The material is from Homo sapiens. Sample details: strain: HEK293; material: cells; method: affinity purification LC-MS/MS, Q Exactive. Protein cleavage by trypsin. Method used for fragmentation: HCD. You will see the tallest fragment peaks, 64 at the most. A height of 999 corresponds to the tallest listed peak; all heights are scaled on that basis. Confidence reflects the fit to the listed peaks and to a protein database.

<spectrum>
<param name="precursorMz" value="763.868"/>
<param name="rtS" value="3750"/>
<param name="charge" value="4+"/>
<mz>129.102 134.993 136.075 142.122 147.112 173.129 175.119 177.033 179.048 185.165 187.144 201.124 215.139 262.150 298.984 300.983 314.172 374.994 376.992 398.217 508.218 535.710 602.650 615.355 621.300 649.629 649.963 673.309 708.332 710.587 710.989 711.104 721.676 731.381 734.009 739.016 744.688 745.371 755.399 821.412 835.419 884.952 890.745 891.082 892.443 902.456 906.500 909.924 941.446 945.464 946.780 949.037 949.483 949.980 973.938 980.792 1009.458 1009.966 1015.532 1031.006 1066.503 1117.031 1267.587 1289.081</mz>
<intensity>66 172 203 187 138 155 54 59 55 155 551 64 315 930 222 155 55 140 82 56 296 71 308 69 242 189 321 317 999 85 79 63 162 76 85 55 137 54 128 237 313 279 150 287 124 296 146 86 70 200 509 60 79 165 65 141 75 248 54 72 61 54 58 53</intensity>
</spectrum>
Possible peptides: {"ITPAHDQNDYEVGQRHGLEAISIMDSR": "99%"}
Explained intensity: 55%
Bond coverage: 13 of 26
Protein match: Valine--tRNA ligase (VARS1, P26640)
Organism: Homo sapiens
Neutral mass: 3051.443 Da
Order not fixed by the main ion series: I1-T2, P3-A4, H5-D9, G13-E19, M24-D25
Peak annotations:
y1 175.119
y2 262.150
y4 508.218
y5 621.300
y6 708.332
y7 821.412
y8 892.443
y15 2+ 835.419
y16 2+ 884.952
y17 2+ 949.483
y18 2+ 1031.006
y23 3+ 890.745
y25 3+ 946.780
b2 215.139
b20 3+ 744.688
b7-H2O 745.371
a2 187.144
int(IS-CO) 173.129
int(IS) 201.124
int(LEA) 314.172
imm. Y 136.075
y23 3+ iso1 891.082
y17 2+ iso1 949.980